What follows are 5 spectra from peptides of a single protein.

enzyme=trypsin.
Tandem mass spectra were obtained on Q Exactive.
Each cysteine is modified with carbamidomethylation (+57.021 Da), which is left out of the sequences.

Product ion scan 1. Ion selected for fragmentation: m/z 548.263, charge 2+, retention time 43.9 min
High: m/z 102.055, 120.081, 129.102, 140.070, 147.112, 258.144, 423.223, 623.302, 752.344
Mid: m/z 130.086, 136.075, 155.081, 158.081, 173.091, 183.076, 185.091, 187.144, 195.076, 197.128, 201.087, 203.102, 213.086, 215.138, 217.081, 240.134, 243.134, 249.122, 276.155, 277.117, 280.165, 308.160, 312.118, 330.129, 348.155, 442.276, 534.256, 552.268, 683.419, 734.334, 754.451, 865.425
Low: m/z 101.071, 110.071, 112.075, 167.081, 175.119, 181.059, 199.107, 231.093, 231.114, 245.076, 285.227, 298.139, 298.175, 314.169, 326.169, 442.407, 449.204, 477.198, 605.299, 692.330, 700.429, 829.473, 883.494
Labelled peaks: y1 +K (147.112), y2 +E (276.155), y3 +F (423.223), y4 +E (552.268), y5 +A (623.302), y6 +E (752.344), y7 +I (865.425), y1-H2O (129.102), y1-NH3 (130.086), y2-H2O (258.144), y4-H2O (534.256), y6-H2O (734.334), b2-H2O (213.086), b3-H2O (326.169), a1 (102.055), a2 (203.102), int(EA-CO) (173.091), int(EA-H2O) (183.076), int(TI-CO) (187.144), int(TI-H2O) (197.128), int(EA) (201.087), int(TI) (215.138), int(IE) (243.134), int(EF-CO) (249.122), int(EF) (277.117), int(EAE-H2O) (312.118), int(IEA) (314.169), int(EAE) (330.129), int(AEF) (348.155), int(EAEF) (477.198), imm F (120.081)
Peptide matches:
1) ETIEAEFEK [very strong, 99%]

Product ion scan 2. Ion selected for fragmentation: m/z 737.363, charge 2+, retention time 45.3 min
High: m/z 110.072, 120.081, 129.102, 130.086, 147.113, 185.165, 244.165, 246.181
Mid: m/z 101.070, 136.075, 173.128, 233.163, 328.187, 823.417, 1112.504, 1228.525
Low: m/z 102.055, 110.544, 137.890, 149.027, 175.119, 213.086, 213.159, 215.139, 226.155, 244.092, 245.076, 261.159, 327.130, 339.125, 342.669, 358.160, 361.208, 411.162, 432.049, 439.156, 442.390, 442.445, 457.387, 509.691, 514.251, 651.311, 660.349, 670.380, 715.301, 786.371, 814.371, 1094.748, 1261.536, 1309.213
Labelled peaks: y1 +K (147.113), y2 +V (246.181), y3 +D (361.208), y6 +GLE (660.349), y7 +Y (823.417), b2 +VL (213.159), b3 +D (328.187), b5 +AD (514.251), b6 +H (651.311), b7 +Y (814.371), y1-H2O (129.102), y1-NH3 (130.086), a2 (185.165), a7 (786.371), int(ED) (245.076), int(LED) (358.160), int(DADH) (439.156), imm E (102.055), imm H (110.072), imm Y (136.075)
Peptide matches:
1) VLDADHYGLEDVK [very strong, 99%]

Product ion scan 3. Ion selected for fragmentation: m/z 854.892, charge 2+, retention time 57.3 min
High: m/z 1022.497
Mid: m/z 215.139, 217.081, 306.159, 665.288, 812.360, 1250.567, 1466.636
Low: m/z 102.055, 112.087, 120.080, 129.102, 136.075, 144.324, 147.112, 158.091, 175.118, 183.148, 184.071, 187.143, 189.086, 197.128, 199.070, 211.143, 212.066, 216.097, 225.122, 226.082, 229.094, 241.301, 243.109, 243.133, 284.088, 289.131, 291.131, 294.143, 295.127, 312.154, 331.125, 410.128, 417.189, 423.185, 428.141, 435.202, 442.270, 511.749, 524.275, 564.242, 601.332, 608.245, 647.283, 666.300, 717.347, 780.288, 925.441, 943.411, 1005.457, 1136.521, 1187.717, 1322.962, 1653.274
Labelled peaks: y1 +R (175.118), y2 +M (306.159), y3 +E (435.202), y4 +E (564.242), y5 +T (665.288), y6 +F (812.360), y7 +L (925.441), y8 +P (1022.497), y8++ (511.749), y9 +N (1136.521), y10 +N (1250.567), y12 +SE (1466.636), b2 +EL (243.133), y1-NH3 (158.091), y2-NH3 (289.131), y3-H2O (417.189), y5-H2O (647.283), y8-NH3 (1005.457), b2-H2O (225.122), b3-H2O (312.154), a1 (102.055), a2 (215.139), int(PL-CO) (183.148), int(SE-CO) (189.086), int(SE-H2O) (199.070), int(PL) (211.143), int(SE) (217.081), int(NN) (229.094), int(SEN) (331.125), int(PLFTEE) (717.347), imm R-NH3 (112.087), imm F (120.080)
Peptide matches:
1) ELSENNPLFTEEMR [very strong, 99%]

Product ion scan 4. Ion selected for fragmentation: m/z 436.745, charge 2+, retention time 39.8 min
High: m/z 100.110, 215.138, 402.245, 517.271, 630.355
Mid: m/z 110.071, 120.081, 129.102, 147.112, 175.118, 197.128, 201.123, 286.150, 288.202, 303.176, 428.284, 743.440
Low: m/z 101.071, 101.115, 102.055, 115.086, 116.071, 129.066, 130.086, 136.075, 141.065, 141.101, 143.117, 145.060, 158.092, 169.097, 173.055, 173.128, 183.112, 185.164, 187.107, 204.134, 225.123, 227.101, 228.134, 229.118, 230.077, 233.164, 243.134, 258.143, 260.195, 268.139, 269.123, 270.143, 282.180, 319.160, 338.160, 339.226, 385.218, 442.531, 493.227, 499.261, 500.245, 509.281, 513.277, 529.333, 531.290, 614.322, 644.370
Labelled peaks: y1 +R (175.118), y2 +Q (303.176), y3 +V (402.245), y4 +D (517.271), y5 +L (630.355), y6 +L (743.440), b2 +EL (243.134), y1-NH3 (158.092), y2-NH3 (286.150), y3-NH3 (385.218), y4-H2O (499.261), y4-NH3 (500.245), b2-H2O (225.123), a1 (102.055), a2 (215.138), int(LD-CO) (201.123), int(VQ) (228.134), int(LD) (229.118), imm Q (101.071)
Peptide matches:
1) ELLDVQR [very strong, 99%]

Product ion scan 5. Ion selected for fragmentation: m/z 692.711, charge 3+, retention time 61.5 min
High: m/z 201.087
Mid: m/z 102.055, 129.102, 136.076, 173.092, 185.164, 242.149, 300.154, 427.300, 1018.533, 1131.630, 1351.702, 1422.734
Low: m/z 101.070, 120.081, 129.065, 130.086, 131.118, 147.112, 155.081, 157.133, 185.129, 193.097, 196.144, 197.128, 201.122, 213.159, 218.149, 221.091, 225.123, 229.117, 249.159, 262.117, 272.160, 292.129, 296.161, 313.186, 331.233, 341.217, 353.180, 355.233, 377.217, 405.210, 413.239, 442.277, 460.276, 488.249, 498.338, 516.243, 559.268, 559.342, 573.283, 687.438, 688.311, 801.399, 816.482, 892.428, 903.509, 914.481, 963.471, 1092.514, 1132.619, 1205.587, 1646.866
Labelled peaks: y1 +K (147.112), y2 +A (218.149), y3 +I (331.233), y4 +E (460.276), y5 +V (559.342), y6 +K (687.438), y7 +E (816.482), y8 +S (903.509), y9 +D (1018.533), y10 +I (1131.630), y12 +GY (1351.702), y13 +A (1422.734), b2 +AE (201.087), b3 +V (300.154), b4 +I (413.239), y1-H2O (129.102), y1-NH3 (130.086), y2-NH3 (201.122), y15-NH3 (1646.866), a2 (173.092), a3 (272.160), int(AG) (129.065), int(LA-CO) (157.133), int(LA) (185.129), int(VI-CO) (185.164), int(GY-CO) (193.097), int(VI) (213.159), int(GY) (221.091), int(EV) (229.117), int(IQ) (242.149), int(AGY) (292.129), int(QLA) (313.186), int(VIQ) (341.217), int(IQL) (355.233), int(LAGY) (405.210), imm Q (101.070), imm E (102.055), imm Y (136.076)
Peptide matches:
1) AEVIQLAGYIDSEKVEIAK [very strong, 99%]

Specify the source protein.
Lon protease (lon, A0AA87NS96, Treponema medium).

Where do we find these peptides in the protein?
ELSENNPLFTEEMR (171-184), ELLDVQR (236-242), ETIEAEFEK (301-309), VLDADHYGLEDVK (351-363), AEVIQLAGYIDSEKVEIAK (518-536).

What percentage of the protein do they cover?
8% (62 of 811 residues).